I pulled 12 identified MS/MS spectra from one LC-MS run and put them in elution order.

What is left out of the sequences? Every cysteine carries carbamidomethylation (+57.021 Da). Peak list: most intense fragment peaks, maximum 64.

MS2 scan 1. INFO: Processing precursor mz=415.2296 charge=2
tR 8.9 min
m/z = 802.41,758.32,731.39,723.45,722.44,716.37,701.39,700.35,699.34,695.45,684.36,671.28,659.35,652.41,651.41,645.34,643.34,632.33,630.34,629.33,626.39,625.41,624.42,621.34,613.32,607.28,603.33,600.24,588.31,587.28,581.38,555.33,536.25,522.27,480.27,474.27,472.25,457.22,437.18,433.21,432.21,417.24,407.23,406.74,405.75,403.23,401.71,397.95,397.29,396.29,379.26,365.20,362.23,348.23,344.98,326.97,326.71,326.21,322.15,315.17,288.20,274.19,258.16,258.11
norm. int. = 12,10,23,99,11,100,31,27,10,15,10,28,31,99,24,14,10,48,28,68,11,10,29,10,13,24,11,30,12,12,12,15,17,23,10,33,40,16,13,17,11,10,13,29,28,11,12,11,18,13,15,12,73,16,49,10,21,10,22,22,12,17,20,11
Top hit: LGGQAEVR
Conf.: 0.90
Molecular formula: C34H60N12O12 | Matched intensity: 13%
Fragment annotation:
mz,ion
274.19,y2
403.23,y3
474.27,y4
659.35,y6
699.34,y7-NH3
716.37,y7
Looks chimeric with: ASAYDM[Oxidation]R/2 at m/z 415.18, with y2 322.15, y3 437.18, y4 600.24, y5 671.28, y6 758.32

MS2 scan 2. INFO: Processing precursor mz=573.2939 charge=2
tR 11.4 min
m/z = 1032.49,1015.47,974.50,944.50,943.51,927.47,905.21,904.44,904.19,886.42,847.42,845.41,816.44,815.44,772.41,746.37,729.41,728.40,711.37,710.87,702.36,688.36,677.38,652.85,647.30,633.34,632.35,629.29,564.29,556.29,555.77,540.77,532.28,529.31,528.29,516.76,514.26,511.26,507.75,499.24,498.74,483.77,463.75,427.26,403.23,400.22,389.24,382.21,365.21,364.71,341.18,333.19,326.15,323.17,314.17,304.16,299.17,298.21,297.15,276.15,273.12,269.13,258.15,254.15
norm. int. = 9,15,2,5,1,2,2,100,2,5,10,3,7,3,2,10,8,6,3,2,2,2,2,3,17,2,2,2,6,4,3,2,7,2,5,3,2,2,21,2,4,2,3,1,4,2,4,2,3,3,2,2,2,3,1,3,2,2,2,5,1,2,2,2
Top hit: IQGTVDEVER
Conf.: 0.99
Molecular formula: C47H80N14O19 | Matched intensity: 64%
Fragment annotation:
mz,ion
258.15,int(GTV)
299.17,b3
304.16,y2
382.21,b4-H2O
400.22,b4
403.23,y3
507.75,y9-H2O^2+
514.26,y4-H2O
516.76,y9^2+
532.28,y4
564.29,p-H2O^2+
629.29,y5-H2O
647.30,y5
746.37,y6
847.42,y7
886.42,y8-H2O
904.44,y8
1015.47,y9-NH3
1032.49,y9

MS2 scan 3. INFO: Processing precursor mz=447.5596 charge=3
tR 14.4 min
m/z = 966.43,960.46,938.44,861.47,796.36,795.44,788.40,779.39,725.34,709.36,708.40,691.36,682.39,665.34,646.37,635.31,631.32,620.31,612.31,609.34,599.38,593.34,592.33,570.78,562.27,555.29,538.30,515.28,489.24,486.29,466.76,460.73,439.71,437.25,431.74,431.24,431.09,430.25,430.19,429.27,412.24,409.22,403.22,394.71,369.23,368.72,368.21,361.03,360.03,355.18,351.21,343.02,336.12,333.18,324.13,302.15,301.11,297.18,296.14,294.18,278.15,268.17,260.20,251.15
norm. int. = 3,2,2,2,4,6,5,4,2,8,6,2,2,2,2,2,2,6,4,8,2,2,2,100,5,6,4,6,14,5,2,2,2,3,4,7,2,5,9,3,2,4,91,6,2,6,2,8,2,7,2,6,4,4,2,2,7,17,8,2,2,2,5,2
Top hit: TVYGDPDRYVR
Conf.: 0.99
Molecular formula: C59H89N17O19 | Matched intensity: 57%
Fragment annotation:
mz,ion
297.18,y4^2+
336.12,int(YGD)
394.71,y6-NH3^2+
403.22,y6^2+
437.25,y3
460.73,y7^2+
489.24,y8^2+
562.27,y9-NH3^2+
570.78,y9^2+
620.31,y10^2+
631.32,int(PDRYV)
691.36,y5-NH3
788.40,y6-NH3
960.46,y8-NH3
Looks chimeric with: VSVATVYR/2 at m/z 447.76, with y4 538.30, y5 609.34, y6 708.40, y7 795.44

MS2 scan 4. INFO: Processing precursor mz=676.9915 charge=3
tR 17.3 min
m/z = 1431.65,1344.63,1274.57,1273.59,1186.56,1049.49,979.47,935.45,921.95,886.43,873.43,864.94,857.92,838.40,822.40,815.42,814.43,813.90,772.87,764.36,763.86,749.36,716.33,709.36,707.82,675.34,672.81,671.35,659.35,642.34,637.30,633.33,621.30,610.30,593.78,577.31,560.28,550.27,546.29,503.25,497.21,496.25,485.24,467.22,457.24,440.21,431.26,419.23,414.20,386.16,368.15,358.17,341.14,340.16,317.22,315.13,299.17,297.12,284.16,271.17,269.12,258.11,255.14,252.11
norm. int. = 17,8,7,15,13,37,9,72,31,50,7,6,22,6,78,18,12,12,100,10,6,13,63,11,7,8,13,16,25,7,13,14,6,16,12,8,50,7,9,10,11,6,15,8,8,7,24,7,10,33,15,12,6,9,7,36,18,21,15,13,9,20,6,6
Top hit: ADAGAVISASHNPYEDNGIK
Conf.: 0.99
Molecular formula: C86H133N25O32 | Matched intensity: 71%
Fragment annotation:
mz,ion
258.11,b3
297.12,b4-H2O
299.17,int(AGAV)
315.13,b4
317.22,y3
358.17,a5
368.15,b5-H2O
386.16,b5
431.26,y4
457.24,a6
467.22,b6-H2O
485.24,b6
546.29,y5
593.78,y10^2+
637.30,y11^2+
672.81,y12^2+
675.34,y6
707.82,y13-NH3^2+
716.33,y13^2+
763.86,y14-H2O^2+
764.36,y14-NH3^2+
772.87,y14^2+
813.90,y15-NH3^2+
822.40,y15^2+
838.40,y7
857.92,y16^2+
886.43,y17^2+
921.95,y18^2+
935.45,y8
979.47,y19^2+
1049.49,y9
1186.56,y10
1273.59,y11
1344.63,y12
1431.65,y13

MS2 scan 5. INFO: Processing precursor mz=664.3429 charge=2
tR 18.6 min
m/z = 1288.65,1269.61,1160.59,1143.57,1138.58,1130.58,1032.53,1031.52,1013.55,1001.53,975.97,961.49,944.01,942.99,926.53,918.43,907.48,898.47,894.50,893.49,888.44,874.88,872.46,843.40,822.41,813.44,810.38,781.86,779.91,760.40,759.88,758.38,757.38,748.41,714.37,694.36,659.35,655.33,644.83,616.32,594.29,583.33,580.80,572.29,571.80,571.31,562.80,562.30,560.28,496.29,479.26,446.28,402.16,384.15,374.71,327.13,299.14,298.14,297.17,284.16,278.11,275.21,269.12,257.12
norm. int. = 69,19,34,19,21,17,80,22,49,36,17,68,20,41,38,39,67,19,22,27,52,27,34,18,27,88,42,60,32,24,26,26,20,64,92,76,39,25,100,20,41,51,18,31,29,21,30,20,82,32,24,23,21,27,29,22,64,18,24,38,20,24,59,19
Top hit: ADQSLVMHTLGR
Conf.: 0.99
Molecular formula: C55H94N18O18S | Matched intensity: 17%
Fragment annotation:
mz,ion
384.15,b4-H2O
402.16,b4
562.30,y10-H2O^2+
571.31,y10^2+
583.33,y5
714.37,y6
813.44,y7
926.53,y8
1013.55,y9

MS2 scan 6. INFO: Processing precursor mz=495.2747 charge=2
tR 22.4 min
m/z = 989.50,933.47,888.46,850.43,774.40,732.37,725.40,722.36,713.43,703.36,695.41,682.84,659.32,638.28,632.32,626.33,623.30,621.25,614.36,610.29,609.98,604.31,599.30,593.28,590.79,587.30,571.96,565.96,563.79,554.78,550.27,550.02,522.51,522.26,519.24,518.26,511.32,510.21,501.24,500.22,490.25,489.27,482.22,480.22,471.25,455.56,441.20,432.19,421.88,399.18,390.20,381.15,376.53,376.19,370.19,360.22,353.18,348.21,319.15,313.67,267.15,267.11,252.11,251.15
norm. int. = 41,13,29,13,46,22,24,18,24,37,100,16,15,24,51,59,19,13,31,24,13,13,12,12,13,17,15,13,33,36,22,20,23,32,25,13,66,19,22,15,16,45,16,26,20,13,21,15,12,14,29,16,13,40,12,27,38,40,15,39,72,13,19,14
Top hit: FFPSPGPLK
Conf.: 0.90
Molecular formula: C50H72N10O11 | Matched intensity: 17%
Fragment annotation:
mz,ion
267.15,a2
348.21,y7^2+
511.32,y5
695.41,y7
Looks chimeric with: ELQQFNHLVTHHTYVHENVK/5 at m/z 495.45, with y3 360.22, y4 489.27, y5 626.33, y6 725.40, y7 888.46, y8 989.50

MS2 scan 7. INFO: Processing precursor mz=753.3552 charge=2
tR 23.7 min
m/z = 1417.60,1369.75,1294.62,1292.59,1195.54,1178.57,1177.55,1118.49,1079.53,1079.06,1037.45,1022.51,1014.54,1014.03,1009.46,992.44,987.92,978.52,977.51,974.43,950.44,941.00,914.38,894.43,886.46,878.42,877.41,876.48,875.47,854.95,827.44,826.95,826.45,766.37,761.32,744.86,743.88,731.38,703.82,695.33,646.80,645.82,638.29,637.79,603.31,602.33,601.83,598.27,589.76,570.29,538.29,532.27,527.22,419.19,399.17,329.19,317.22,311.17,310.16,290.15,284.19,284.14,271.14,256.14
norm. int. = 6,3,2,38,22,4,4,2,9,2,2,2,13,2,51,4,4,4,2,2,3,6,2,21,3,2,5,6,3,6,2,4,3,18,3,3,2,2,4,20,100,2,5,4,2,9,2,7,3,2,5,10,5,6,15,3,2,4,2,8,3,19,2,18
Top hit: VNPWDQAYLEDR
Conf.: 0.99
Molecular formula: C67H96N18O22 | Matched intensity: 73%
Fragment annotation:
mz,ion
256.14,int(PW-CO)
284.14,int(PW)
290.15,y2
311.17,b3
399.17,int(PWD)
419.19,y3
527.22,int(PWDQ)
532.27,y4
589.76,y9-NH3^2+
598.27,int(PWDQA)
637.79,y10-H2O^2+
638.29,y10-NH3^2+
646.80,y10^2+
695.33,y5
703.82,y11^2+
761.32,int(PWDQAY)
766.37,y6
877.41,y7-NH3
894.43,y7
974.43,b8
992.44,y8-NH3
1009.46,y8
1195.54,y9
1292.59,y10

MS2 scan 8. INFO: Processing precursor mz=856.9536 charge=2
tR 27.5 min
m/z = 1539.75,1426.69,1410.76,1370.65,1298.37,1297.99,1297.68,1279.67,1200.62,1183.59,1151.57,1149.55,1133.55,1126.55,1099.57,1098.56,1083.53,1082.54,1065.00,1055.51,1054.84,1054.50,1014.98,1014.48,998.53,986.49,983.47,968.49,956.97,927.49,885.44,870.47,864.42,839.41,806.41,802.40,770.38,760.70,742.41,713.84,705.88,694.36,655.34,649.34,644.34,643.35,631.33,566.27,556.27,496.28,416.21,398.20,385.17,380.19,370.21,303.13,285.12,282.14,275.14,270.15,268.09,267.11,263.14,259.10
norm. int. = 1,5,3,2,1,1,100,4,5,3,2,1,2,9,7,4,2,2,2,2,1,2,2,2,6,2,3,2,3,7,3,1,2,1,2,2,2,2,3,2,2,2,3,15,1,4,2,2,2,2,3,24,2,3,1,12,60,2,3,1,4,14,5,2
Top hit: NSTIPTTAGQVFTTFK
Conf.: 0.90
Molecular formula: C77H121N19O25 | Matched intensity: 71%
Fragment annotation:
mz,ion
275.14,a3
285.12,b3-H2O
303.13,b3
398.20,b4-H2O
416.21,b4
496.28,y4
556.27,int(PTTAGQ)
643.35,y5
649.34,y12^2+
705.88,y13^2+
742.41,y6
870.47,y7
927.49,y8
998.53,y9
1082.54,y10-NH3
1099.57,y10
1183.59,y11-NH3
1200.62,y11
1279.67,y12-H2O
1297.68,y12
1410.76,y13

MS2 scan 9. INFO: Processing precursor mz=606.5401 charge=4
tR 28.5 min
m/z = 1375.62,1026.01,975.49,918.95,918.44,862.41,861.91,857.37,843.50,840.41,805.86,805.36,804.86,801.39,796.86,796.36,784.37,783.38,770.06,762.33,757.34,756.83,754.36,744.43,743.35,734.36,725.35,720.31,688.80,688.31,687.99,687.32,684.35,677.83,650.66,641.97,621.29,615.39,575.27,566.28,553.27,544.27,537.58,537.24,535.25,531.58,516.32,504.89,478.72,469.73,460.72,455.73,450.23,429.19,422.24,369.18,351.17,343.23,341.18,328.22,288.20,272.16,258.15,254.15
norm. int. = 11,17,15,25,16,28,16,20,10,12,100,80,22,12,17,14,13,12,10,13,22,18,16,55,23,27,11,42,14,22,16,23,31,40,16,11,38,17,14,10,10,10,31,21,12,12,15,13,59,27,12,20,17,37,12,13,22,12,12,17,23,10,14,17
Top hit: YSLHNVSHMLGLDVHDCAQAR
Conf.: 0.90
Molecular formula: C102H159N33O32S2 | Matched intensity: 29%
Fragment annotation:
mz,ion
429.19,y7^2+
460.72,b8-H2O^2+
469.73,b8^2+
478.72,y8^2+
535.25,b9^2+
621.29,y11^2+
677.83,y12^2+
687.32,y18^3+
720.31,y6
725.35,b13-H2O^2+
734.36,b13^2+
743.35,y13^2+
783.38,b7-H2O
801.39,b7
857.37,y7

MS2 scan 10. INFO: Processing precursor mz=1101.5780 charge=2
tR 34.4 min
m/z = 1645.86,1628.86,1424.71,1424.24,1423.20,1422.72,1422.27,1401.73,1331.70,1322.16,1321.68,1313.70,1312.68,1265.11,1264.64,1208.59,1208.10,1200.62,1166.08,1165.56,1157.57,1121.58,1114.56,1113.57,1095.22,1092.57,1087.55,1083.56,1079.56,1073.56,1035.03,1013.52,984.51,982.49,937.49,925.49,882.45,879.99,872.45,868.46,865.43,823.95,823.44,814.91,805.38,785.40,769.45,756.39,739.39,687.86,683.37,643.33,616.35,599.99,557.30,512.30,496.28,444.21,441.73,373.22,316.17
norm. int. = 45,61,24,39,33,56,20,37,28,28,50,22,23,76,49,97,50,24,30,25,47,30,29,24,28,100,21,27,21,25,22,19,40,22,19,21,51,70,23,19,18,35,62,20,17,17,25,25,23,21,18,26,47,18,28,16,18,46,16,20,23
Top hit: SLNELPAFLSGLSGAESRPTR
Conf.: 0.90
Molecular formula: C95H156N28O32 | Matched intensity: 35%
Fragment annotation:
mz,ion
316.17,int(PAF)
373.22,y3
444.21,b4
512.30,y4-NH3
557.30,b5
616.35,y5
739.39,y14^2+
814.91,y16-NH3^2+
823.44,y16^2+
872.45,b8
879.99,y17^2+
1073.56,y10
1092.57,p-H2O^2+
1113.57,y11-NH3
1200.62,y12-NH3
1312.68,b13-NH3
1313.70,y13-NH3
1628.86,y16-NH3
1645.86,y16

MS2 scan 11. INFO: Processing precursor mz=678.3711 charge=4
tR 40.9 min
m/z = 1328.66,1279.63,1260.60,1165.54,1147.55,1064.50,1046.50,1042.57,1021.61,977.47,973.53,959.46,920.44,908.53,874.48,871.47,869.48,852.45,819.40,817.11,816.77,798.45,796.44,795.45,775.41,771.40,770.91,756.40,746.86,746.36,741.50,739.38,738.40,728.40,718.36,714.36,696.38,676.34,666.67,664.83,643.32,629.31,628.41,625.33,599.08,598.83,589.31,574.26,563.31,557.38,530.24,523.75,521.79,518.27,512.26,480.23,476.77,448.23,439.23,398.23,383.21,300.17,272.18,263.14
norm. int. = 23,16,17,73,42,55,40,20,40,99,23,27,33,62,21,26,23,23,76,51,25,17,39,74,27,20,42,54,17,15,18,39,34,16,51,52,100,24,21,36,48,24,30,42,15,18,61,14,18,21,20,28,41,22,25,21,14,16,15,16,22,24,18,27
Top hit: VYGPSLYRPELEDAVLLVALEHAR
Conf.: 0.90
Molecular formula: C124H196N32O36 | Matched intensity: 23%
Fragment annotation:
mz,ion
263.14,b2
383.21,y3
398.23,y7^2+
512.26,y4
625.33,y5
696.38,y6
795.45,y7
816.77,y22^3+
817.11,y22^3+ isotope
908.53,y8
1021.61,y9
Looks chimeric with: INTQWLLTSGTTEANAWK/3 at m/z 678.68, with y4 518.27, y5 589.31, b5 643.32, y7 819.40, b7 869.48, y8 920.44, y9 977.47, y10 1064.50, y11 1165.54

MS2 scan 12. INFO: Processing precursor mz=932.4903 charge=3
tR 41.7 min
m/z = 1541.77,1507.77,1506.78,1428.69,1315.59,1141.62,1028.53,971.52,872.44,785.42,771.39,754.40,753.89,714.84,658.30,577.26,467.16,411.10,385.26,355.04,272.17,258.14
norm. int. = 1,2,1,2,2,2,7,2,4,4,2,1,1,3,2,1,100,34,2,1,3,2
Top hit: YQGDLPQGNDGLGLLLLGVSGDEVLPR
Conf.: 0.90
Molecular formula: C123H199N33O41 | Matched intensity: 16%
Fragment annotation:
mz,ion
272.17,y2
385.26,y3
577.26,b5
785.42,y7
872.44,y8
971.52,y9
1028.53,y10
1141.62,y11
1315.59,b13
1428.69,b14
1541.77,b15

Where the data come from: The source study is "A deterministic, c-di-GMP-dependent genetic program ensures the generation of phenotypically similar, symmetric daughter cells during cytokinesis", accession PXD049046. The biological material was derived from Myxococcus xanthus. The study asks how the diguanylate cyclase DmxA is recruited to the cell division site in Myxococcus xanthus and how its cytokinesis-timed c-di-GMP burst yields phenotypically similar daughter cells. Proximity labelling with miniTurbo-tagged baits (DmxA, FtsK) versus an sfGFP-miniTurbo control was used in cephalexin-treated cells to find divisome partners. The sample: material: cells; treatment: biotin 100 µM and cephalexin 35 µg/ml; time: 4 h; medium: 1% CTT liquid medium; extract: streptavidin enrichment of biotinylated proteins, on-bead tryptic digest. The protein sample was treated with trypsin for digestion. MS2 spectra: HCD, acquired on Orbitrap Exploris 480.